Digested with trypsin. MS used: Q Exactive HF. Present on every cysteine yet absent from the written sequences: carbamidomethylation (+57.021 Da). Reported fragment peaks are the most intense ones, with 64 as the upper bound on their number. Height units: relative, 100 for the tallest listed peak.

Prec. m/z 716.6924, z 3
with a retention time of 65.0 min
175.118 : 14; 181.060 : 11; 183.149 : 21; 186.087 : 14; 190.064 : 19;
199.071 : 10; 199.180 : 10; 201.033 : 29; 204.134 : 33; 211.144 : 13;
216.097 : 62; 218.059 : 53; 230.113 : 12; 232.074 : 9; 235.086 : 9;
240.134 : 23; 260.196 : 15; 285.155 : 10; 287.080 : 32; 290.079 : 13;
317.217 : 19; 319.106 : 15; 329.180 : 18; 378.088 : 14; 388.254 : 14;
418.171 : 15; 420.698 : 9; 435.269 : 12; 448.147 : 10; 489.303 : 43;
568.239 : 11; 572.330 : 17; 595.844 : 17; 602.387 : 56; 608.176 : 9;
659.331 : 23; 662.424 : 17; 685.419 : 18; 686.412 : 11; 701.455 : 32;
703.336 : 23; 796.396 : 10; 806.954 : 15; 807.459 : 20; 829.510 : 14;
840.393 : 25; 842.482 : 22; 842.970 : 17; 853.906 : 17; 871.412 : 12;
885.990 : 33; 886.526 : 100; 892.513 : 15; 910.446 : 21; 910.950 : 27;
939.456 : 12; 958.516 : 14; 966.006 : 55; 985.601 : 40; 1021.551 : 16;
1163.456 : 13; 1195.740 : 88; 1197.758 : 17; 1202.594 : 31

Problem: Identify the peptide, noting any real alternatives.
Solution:
#1 GCCSACEKPIVGQVITALGK | firm, 99%

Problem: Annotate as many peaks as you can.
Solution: 183.15 -> int(PI-CO) | 186.09 -> int(GQ) | 190.06 -> a2 | 204.13 -> y2 | 211.14 -> int(PI) | 218.06 -> b2 | 232.07 -> int(AC) | 285.16 -> int(VGQ) | 290.08 -> int(CE) | 317.22 -> y3 | 319.11 -> int(CSA) | 378.09 -> b3 | 388.25 -> y4 | 418.17 -> int(CEK) | 448.15 -> int(SACE) | 489.30 -> y5 | 602.39 -> y6 | 662.42 -> y13 2+ | 701.46 -> y7 | 806.95 -> y15 2+ | 807.46 -> y15 2+ iso1 | 829.51 -> y8 | 842.48 -> y16 2+ | 885.99 -> y17 2+ | 886.53 -> y9 | 966.01 -> y18 2+ | 985.60 -> y10 | 1163.46 -> b10 | 1195.74 -> y12
Likely interfering peptide: SQIIDFYKDVVHSESPQR, charge 3, m/z 716.69; its peaks: 175.12 -> y1 | 216.10 -> b2 | 329.18 -> b3 | 703.34 -> y6 | 840.39 -> y7 | 939.46 -> y8